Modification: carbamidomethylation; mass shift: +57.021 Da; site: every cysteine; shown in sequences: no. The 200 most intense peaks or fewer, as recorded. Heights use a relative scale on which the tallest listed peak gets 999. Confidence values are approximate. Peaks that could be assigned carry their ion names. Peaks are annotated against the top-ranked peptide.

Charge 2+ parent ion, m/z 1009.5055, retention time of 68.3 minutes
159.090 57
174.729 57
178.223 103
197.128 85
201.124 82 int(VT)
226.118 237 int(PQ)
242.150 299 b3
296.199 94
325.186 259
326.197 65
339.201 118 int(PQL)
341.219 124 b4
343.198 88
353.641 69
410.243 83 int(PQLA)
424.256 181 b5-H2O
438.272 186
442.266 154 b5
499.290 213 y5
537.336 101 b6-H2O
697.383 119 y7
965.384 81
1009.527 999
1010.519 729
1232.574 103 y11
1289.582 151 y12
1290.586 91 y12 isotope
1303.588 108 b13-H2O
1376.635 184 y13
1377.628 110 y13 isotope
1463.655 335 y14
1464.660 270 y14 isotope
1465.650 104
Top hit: GAIVTISSGSCCKPTPQLAA
Probability: 90%
Mods: only the fixed ones; Elemental formula: C84H144N24O29S2; Precursor mass error: -0.4 ppm; Share of listed intensity explained: 51%; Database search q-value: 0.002; Neutral mass: 2016.996 Da; Termini: one end was not made by the enzyme

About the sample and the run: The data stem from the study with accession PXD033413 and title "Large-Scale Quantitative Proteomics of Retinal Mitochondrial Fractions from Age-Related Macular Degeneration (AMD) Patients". Source species: Homo sapiens. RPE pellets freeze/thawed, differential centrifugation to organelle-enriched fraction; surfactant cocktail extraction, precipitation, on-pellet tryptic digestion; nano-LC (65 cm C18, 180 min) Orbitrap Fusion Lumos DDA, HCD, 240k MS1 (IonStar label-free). Experimental condition: material: retinal pigment epithelium, organelle-enriched fraction; clinical group: early AMD (Minnesota Grading System stage 2). Protease: trypsin. Tandem mass spectra were obtained on Orbitrap Fusion Lumos.